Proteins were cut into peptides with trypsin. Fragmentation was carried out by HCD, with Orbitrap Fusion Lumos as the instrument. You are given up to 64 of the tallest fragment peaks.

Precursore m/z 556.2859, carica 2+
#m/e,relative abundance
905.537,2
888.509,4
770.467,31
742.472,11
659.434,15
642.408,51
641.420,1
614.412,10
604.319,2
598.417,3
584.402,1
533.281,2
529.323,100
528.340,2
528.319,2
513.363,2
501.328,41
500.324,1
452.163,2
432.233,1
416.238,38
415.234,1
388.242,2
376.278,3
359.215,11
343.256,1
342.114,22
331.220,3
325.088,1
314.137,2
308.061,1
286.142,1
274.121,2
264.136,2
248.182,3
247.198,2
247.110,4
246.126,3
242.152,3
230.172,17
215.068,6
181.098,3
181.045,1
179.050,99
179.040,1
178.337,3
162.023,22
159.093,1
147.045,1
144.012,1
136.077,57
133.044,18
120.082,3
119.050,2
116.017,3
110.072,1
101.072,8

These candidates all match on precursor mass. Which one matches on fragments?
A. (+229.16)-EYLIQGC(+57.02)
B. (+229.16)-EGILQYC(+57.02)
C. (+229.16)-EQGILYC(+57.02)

Chosen: B ((+229.16)-EGILQYC(+57.02)).

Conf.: firm
Peak annotations: Q immonium at 101.072, C(cam) immonium at 133.044, Y immonium at 136.077, y1 at 179.050, tag ion at 230.172, int(LQ) at 242.152, a1 at 331.220, y2 at 342.114, b1 at 359.215, a2 at 388.242, b2 at 416.238, y3-H2O at 452.163, a3 at 501.328, b3 at 529.323, a4 at 614.412, b4 at 642.408, a5 at 742.472, b5 at 770.467